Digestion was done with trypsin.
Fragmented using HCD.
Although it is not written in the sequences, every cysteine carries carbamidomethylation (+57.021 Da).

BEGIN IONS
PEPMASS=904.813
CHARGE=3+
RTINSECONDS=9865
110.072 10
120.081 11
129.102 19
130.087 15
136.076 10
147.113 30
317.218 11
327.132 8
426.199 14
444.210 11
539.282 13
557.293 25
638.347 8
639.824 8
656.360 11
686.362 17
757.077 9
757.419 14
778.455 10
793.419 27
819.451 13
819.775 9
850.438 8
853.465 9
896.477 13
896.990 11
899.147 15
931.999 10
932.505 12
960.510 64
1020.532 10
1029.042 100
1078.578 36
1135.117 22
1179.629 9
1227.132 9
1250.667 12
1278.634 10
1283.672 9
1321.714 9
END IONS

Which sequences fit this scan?
AGESVLVHGASGGVGLAACQIARAYGLK (prob. 99%)

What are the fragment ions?
110.07 → imm(H)
129.10 → y1-H2O
130.09 → y1-NH3
136.08 → imm(Y)
147.11 → y1
317.22 → y3
327.13 → b4-H2O
426.20 → b5-H2O
444.21 → b5
539.28 → b6-H2O
557.29 → b6
638.35 → b7-H2O
639.82 → b15²⁺
656.36 → b7
778.46 → y7
793.42 → b8
850.44 → b9
896.48 → y18²⁺
899.15 → p-NH3³⁺
932.00 → y19²⁺
932.51 → y19²⁺+i
960.51 → y20²⁺
1020.53 → y21-NH3²⁺
1029.04 → y21²⁺
1078.58 → y22²⁺
1135.12 → y23²⁺
1179.63 → y10
1227.13 → b26²⁺
1250.67 → y11
1278.63 → b15
1283.67 → b27²⁺
1321.71 → y12